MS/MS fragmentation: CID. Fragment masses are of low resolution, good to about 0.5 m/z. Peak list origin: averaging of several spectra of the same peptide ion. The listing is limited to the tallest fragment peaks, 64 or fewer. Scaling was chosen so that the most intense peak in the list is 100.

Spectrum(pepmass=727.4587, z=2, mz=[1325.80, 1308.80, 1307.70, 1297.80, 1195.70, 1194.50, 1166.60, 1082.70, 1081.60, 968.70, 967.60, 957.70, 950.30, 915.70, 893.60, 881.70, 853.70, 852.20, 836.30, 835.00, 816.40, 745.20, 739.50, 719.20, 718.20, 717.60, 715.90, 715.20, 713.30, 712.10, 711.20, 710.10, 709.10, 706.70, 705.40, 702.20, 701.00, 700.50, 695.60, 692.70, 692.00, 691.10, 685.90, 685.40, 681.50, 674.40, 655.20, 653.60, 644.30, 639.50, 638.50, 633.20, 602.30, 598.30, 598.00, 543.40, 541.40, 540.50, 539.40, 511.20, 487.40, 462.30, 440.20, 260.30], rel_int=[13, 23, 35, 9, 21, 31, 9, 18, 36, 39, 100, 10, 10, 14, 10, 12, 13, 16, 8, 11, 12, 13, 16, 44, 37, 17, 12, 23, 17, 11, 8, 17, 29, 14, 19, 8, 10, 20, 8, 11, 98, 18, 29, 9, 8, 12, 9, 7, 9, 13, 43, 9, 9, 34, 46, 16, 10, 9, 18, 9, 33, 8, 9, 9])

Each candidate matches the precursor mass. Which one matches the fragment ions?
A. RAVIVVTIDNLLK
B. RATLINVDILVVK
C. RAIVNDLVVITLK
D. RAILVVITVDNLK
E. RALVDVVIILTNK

Choice A (RAVIVVTIDNLLK). b and y ions with a match: 18 for A, 2 for B, 7 for C, 6 for D and 4 for E.

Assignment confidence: 0.99
Ions assigned:
- 260.30: y2
- 487.40: y4
- 602.30: y5
- 715.20: y6
- 816.40: y7
- 915.70: y8
- 1297.80: y12
- 440.20: b4
- 539.40: b5
- 638.50: b6
- 739.50: b7
- 967.60: b9
- 1081.60: b10
- 1194.50: b11
- 598.00: b11++
- 1307.70: b12
- 718.20: precursor-H2O++
- 639.50: b6 isotope
- 968.70: b9 isotope
- 1082.70: b10 isotope
- 1195.70: b11 isotope
- 1308.80: b12 isotope